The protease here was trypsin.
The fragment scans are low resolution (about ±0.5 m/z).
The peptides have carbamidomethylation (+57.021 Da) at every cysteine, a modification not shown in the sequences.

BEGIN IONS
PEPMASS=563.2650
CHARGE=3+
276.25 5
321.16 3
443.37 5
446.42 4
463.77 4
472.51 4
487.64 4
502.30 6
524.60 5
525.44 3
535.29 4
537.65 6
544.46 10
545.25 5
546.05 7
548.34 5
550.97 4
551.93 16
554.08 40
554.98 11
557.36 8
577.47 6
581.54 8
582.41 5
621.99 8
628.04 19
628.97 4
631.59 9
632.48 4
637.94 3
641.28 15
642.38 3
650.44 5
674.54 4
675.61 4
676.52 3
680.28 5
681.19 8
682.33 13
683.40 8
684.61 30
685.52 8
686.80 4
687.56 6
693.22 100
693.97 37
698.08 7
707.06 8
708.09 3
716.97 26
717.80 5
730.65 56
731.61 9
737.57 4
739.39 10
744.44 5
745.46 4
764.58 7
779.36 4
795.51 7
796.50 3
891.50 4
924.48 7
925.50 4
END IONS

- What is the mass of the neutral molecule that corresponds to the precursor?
  That works out to 1686.773 Da: (m/z − 1.00728) × 3.

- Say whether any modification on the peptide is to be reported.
  Negative.

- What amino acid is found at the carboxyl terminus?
  The residue is lysine (K).

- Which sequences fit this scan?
  #1 CCLTYVFNKPEEK | very high, 99%

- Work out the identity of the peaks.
  y2: 276.25
y4: 502.30
y6: 744.44
y7: 891.50
y10(2+): 628.04
y11(2+): 684.61
b2: 321.16
b4: 535.29

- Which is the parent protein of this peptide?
  Ubiquitin-ribosomal protein eS31 fusion protein (J7FBH7), residues 144 to 156 (shared; other genes: 3).

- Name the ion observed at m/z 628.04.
  The ion y10(2+) gives the peak at m/z 628.04; it corresponds to the last 10 residues (TYVFNKPEEK), charge 2+.

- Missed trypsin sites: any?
  None were missed.

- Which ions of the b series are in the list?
  b2 and b4.